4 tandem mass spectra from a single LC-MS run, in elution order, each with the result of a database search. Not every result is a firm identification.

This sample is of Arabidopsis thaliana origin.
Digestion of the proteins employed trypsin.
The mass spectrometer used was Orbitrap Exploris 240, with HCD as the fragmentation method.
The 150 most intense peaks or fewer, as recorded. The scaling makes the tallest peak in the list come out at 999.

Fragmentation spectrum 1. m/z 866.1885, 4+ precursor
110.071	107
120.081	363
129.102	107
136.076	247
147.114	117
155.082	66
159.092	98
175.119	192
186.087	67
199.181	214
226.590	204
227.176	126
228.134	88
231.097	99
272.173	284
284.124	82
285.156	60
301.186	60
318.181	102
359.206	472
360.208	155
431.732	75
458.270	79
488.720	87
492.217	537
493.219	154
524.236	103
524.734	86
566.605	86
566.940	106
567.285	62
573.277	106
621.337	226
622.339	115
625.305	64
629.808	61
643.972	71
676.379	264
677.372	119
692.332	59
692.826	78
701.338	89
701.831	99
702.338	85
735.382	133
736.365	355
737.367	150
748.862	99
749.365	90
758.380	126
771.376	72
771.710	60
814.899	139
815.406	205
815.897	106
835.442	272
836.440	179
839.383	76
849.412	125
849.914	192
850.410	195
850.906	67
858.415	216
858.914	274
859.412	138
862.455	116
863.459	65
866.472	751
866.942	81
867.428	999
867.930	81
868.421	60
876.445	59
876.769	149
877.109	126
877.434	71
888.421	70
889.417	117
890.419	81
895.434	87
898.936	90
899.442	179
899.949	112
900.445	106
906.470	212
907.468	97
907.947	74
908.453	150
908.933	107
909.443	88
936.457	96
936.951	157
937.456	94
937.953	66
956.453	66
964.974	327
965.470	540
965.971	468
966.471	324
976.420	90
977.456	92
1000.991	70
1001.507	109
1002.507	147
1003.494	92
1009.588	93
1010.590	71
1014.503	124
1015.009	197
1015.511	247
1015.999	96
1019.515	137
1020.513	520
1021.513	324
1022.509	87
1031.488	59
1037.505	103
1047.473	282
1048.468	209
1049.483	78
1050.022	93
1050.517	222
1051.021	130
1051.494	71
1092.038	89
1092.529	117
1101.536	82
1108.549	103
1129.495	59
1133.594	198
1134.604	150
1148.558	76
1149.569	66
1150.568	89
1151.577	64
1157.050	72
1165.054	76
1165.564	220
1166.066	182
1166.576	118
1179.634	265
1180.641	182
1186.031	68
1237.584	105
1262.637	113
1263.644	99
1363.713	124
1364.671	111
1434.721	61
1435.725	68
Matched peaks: 110.071: Imm-H, 136.076: Imm-Y, 175.119: y1, 186.087: int NA, 228.134: int LN, 231.097: int TE, 272.173: y2, 285.156: int NAV, 359.206: y3, 360.208: y3 13C, 458.270: y4, 488.720: b8^2+, 524.236: b9^2+, 524.734: b9^2+ 13C, 621.337: y5, 622.339: y5 13C, 692.332: b13-H2O^2+, 692.826: b13-NH3^2+, 701.338: b13^2+, 736.365: y6, 737.367: y6 13C, 748.862: b14-H2O^2+, 749.365: b14-H2O^2+ 13C, 814.899: b15^2+, 815.406: y16-H2O^2+, 835.442: y7, 836.440: y7 13C, 839.383: b7, 849.412: b16-H2O^2+, 849.914: b16-H2O^2+ 13C, 850.410: b16-H2O^2+ 13C2, 850.906: b16-H2O^2+ 13C3, 858.415: b16^2+, 858.914: b16^2+ 13C, 859.412: b16^2+ 13C2, 876.445: b26^3+, 898.936: b17-H2O^2+, 899.442: b17-NH3^2+, 899.949: b17-NH3^2+ 13C, 900.445: b17-NH3^2+ 13C2, 906.470: y8, 907.468: y8 13C, 907.947: b17^2+, 908.453: b17^2+ 13C, 936.457: b18^2+, 936.951: b18^2+ 13C, 937.456: b18^2+ 13C2, 937.953: b18^2+ 13C3, 956.453: b19-NH3^2+, 964.974: b19^2+, 965.470: b19^2+ 13C, 965.971: b19^2+ 13C2, 966.471: b19^2+ 13C3, 976.420: b8, 1002.507: y9-H2O, 1003.494: y9-NH3, 1014.503: b20^2+, 1015.009: b20^2+ 13C, 1015.511: b20^2+ 13C2, 1020.513: y9, 1021.513: y9 13C, 1022.509: y9 13C2, 1047.473: b9, 1048.468: b9 13C, 1050.022: b21^2+, 1050.517: b21^2+ 13C, 1051.021: b21^2+ 13C2, 1092.038: b22-NH3^2+, 1133.594: y10, 1134.604: y10 13C, 1165.054: b23^2+, 1262.637: y11, 1263.644: y11 13C, 1434.721: y13, 1435.725: y13 13C
Best match: RSAEYMTHAPLGSLNSVGGVATEINAVN[+0.9840]YVSPR
Confidence: 0.98
Runners-up: none in contention

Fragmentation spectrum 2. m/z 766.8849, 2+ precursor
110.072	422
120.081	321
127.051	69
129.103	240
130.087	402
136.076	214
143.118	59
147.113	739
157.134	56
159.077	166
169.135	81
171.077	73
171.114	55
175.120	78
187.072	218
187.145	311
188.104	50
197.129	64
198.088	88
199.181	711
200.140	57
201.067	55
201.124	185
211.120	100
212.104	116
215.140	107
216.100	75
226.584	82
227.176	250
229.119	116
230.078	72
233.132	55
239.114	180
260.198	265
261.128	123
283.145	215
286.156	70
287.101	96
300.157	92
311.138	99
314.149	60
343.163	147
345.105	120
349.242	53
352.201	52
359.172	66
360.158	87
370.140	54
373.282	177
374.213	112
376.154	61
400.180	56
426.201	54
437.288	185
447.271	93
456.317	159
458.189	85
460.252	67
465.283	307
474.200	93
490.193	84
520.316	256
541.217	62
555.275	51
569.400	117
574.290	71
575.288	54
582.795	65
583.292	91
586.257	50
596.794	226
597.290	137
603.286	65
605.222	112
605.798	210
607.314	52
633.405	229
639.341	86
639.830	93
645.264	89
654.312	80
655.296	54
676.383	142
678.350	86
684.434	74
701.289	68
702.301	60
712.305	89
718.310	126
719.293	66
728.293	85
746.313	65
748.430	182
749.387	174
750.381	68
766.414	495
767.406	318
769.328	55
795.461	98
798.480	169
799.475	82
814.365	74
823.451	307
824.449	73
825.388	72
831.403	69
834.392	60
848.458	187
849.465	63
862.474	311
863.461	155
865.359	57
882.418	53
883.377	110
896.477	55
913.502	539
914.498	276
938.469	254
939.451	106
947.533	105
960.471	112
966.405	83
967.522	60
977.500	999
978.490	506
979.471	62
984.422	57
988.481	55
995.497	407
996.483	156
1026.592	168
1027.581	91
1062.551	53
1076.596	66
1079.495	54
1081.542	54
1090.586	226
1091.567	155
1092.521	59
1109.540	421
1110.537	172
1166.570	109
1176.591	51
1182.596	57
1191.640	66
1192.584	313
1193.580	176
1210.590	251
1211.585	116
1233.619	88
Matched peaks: 129.103: y1-H2O, 130.087: y1-NH3, 147.113: y1, 159.077: a2, 187.072: b2, 260.198: y2, 300.157: b3, 586.257: b6, 607.314: y4, 678.350: y5, 749.387: y6, 848.458: y7, 849.465: y7 13C, 947.533: y8, 1062.551: y9, 1176.591: y10, 1233.619: y11
Best match: DALGNDVVAAEW[+31.9898]LK
Confidence: 0.40
Runners-up: something else (confidence 0.60)

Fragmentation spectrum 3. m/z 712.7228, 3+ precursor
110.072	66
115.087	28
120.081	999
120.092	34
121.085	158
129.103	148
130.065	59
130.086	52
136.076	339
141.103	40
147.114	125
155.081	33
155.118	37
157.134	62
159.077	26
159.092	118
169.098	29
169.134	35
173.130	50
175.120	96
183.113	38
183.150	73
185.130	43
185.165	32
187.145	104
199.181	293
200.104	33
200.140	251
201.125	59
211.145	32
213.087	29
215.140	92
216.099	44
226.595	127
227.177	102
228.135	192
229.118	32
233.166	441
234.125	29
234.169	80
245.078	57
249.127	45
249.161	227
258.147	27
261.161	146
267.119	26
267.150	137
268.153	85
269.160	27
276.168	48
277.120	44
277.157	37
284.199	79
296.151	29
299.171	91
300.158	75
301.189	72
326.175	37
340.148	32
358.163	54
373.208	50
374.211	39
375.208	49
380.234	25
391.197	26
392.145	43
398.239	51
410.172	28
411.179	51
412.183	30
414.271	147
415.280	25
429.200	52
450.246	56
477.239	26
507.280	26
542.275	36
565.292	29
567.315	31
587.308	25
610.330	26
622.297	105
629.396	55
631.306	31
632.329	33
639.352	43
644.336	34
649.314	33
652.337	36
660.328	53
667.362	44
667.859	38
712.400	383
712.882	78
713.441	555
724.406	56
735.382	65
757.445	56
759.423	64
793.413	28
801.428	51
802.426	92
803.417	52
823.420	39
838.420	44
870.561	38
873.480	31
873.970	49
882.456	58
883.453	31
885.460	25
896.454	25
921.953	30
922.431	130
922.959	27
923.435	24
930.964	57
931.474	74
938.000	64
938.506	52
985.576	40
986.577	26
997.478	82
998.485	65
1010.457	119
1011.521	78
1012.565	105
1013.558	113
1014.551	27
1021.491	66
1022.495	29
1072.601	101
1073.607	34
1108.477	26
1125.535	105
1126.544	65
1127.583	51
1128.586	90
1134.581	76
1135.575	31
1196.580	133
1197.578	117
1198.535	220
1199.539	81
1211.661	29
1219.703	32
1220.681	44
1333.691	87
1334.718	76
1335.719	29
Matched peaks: 120.081: Imm-F, 121.085: Imm-F 13C, 129.103: y1-H2O, 130.086: y1-NH3, 147.114: y1, 233.166: a2, 234.169: a2 13C, 261.161: b2, 299.171: int AIN, 300.158: int DLA, 340.148: int EDL-H2O, 358.163: int EDL, 392.145: int FED, 414.271: y4, 429.200: int EDLA, 610.330: y11^2+, 629.396: y6, 667.362: y12^2+, 667.859: y12^2+ 13C, 757.445: y7, 759.423: y14^2+, 802.426: b7, 873.480: y16^2+, 938.000: y17^2+, 938.506: y17^2+ 13C, 985.576: y9, 986.577: y9 13C, 1011.521: y18^2+, 1072.601: y10, 1073.607: y10 13C, 1333.691: y12
Best match: LFEDLAINFSDLQSKPGLK as its M+1 isotope
Confidence: 0.99
Runners-up: none in contention

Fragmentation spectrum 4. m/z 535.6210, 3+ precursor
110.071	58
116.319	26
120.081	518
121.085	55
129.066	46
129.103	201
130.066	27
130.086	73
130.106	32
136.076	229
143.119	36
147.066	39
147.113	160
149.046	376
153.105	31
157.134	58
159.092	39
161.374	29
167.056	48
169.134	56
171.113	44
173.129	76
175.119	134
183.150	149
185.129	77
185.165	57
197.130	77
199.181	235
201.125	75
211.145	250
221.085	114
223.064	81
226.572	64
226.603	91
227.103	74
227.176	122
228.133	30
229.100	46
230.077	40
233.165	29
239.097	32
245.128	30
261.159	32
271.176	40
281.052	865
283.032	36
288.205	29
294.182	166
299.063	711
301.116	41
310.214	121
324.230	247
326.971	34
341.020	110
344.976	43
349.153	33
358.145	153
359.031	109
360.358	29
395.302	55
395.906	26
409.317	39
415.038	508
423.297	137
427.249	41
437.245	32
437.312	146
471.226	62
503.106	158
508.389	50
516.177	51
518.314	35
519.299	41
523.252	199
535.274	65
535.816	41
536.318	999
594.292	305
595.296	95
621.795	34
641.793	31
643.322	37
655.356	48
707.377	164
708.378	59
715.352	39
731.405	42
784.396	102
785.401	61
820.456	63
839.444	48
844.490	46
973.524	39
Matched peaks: 120.081: Imm-F, 121.085: Imm-F 13C, 129.103: y1-H2O, 130.086: y1-NH3, 130.106: y1-H2O 13C, 147.113: y1, 199.181: a2, 227.176: b2, 230.077: int GGD, 294.182: y2, 301.116: int AGGD, 358.145: int PME, 471.226: int PMEI, 523.252: y5, 594.292: y6, 595.296: y6 13C, 655.356: b6, 707.377: y7, 708.378: y7 13C, 784.396: b7, 785.401: b7 13C, 820.456: y8
Best match: ILEAPMEIIAGGDFK as its M+1 isotope
Confidence: 0.99
Runners-up: none in contention